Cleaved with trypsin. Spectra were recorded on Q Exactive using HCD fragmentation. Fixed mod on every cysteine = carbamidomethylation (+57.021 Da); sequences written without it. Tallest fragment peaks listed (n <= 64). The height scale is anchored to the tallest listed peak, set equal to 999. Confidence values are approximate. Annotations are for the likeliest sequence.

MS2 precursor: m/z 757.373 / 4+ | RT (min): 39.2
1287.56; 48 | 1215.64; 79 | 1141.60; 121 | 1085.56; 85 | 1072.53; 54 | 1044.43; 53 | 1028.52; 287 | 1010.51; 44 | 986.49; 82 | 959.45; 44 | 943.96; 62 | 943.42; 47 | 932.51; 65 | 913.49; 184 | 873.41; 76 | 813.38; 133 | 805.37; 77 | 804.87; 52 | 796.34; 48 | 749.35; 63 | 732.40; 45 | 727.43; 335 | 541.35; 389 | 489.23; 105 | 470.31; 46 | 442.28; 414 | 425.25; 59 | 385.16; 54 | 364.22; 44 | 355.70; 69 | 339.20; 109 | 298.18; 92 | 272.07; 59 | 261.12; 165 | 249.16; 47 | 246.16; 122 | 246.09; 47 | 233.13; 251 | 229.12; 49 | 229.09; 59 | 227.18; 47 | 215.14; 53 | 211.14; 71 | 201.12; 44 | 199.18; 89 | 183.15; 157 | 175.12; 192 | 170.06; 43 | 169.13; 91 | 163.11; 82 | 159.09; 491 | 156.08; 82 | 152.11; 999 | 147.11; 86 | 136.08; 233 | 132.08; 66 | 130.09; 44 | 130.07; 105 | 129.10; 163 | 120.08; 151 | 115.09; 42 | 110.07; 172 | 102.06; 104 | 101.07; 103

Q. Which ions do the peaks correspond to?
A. [(101.07, "Imm-Q"), (102.06, "Imm-E"), (110.07, "Imm-H"), (120.08, "Imm-F"), (136.08, "Imm-Y"), (159.09, "Imm-W"), (175.12, "y1"), (183.15, "int PI-CO"), (201.12, "int TV"), (211.14, "int PI"), (229.09, "b2"), (229.12, "int ID"), (233.13, "int PY-CO"), (246.16, "y2"), (261.12, "int PY"), (339.20, "int PIQ"), (355.70, "y5-NH3(2+)"), (364.22, "y5(2+)"), (442.28, "y3"), (489.23, "int PYID"), (541.35, "y4"), (727.43, "y5"), (749.35, "b13(2+)"), (804.87, "b14-NH3(2+)"), (805.37, "b14-NH3(2+) 13C"), (813.38, "b14(2+)"), (913.49, "y7"), (1010.51, "y8-H2O"), (1028.52, "y8"), (1141.60, "y9"), (1287.56, "b11")]

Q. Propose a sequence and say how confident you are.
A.
1. NNDTVHDFTKDPIQPYIDGEWVK[+68.0262]AR [99%]

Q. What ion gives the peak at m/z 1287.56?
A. The peak at m/z 1287.56 is the ion b11, which here means the first 11 residues (NNDTVHDFTKD), charge 1+.

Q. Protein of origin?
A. Cytosol non-specific dipeptidase (pepD, P15288), residues 84 to 108.

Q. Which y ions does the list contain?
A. y1, y2, y3, y4, y5, y7, y8 and y9.